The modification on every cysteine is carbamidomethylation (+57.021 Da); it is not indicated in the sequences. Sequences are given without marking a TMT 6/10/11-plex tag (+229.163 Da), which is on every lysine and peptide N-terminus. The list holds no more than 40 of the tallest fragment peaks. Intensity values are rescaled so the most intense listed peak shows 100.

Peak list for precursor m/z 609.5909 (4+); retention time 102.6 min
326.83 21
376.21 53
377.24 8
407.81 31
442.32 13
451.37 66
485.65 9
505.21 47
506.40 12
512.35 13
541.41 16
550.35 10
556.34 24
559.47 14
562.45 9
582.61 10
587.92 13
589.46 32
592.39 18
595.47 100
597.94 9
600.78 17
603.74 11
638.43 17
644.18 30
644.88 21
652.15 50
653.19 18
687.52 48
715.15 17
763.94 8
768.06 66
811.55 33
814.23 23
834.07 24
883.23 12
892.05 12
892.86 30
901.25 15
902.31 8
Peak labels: y12++ (768.06); y1 or y4++ (376.21); y3 (652.15); y2 (505.21); y13++ (811.55); b4 (644.18); b6 (814.23); y3 isotope (653.19); b5 (715.15); b7 (901.25); y2 isotope (506.40); b7-H2O or b16-H2O++ (883.23); b9++ (550.35); b7 isotope (902.31); b13++ (763.94)
Match: LDADAVSPTVSQLSAVFEK, probability 0.90
Modifications: only the fixed ones
Precursor mass error: -0.7 ppm
Protein: Neurabin-2 (Ppp1r9b, Q6R891)
Measured neutral mass: 2434.334 Da
Order not shown by the fragments: L1-D4, P8-T9, V10-L13, S14-V16, E18-K19

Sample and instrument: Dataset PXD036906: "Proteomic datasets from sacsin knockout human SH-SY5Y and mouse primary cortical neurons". The sample is from Mus musculus. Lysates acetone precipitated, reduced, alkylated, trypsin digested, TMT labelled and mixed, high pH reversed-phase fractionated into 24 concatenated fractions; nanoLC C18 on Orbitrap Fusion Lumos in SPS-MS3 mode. Peptides were produced with trypsin as the protease. The data were collected using CID fragmentation. MS2 resolution: low (0.5 m/z tolerance).